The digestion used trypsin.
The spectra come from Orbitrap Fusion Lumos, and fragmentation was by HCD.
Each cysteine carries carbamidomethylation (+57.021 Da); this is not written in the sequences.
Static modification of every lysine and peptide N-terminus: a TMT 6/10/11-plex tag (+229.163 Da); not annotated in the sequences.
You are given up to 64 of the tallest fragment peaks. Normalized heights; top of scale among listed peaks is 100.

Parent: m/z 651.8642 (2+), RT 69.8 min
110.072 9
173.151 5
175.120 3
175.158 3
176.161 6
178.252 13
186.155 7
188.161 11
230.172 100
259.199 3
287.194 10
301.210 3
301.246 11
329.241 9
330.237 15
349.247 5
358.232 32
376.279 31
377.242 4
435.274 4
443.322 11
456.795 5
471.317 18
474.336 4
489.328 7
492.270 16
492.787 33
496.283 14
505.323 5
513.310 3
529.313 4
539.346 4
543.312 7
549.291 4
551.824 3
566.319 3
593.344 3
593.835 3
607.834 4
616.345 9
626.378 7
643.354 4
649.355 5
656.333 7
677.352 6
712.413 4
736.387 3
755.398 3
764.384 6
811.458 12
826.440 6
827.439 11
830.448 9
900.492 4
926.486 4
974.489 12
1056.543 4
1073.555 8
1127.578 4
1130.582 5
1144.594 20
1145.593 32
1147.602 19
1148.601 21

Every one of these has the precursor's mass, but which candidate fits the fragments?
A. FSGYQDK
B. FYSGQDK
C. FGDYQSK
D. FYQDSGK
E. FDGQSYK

E.

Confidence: 0.99
Ions assigned: {"230.172": "whole tag", "349.247": "a1", "376.279": "y1", "377.242": "b1", "492.270": "b2", "539.346": "y2", "549.291": "b3", "626.378": "y3", "643.354": "parent-17^2", "649.355": "a4", "677.352": "b4", "736.387": "a5", "764.384": "b5", "811.458": "y5", "926.486": "y6"}